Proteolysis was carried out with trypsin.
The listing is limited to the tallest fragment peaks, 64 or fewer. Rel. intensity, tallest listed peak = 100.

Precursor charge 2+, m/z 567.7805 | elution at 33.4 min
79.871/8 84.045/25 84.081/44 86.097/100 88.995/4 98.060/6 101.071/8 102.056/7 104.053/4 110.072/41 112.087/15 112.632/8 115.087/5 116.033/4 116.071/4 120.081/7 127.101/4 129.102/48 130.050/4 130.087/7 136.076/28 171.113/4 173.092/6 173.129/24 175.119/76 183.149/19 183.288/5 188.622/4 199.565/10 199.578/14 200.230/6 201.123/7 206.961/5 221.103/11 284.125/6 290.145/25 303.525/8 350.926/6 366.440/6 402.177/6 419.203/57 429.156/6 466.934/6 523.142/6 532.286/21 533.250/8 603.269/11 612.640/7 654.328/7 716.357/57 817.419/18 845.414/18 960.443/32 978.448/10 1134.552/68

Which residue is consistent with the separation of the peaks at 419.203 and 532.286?
Gap: 113.083 | Match: leucine or isoleucine (L/I) | Residue mass: 113.084

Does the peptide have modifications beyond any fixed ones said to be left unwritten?
No, none.

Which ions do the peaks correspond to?
84.045 (imm(E-H2O)); 86.097 (imm(L/I)); 102.056 (imm(E)); 112.087 (imm(R-NH3)); 120.081 (imm(F)); 175.119 (y1); 290.145 (y2); 402.177 (b3-NH3); 419.203 (b3); 532.286 (b4); 603.269 (y5); 716.357 (y6); 817.419 (a7); 845.414 (b7); 960.443 (b8); 978.448 (y8); 1134.552 (parent)

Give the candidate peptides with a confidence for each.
{"RFDLPSEDR": "99%"}

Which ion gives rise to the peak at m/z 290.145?
Peak at m/z 290.145, assigned y2: the last 2 residues (DR), charge 1+.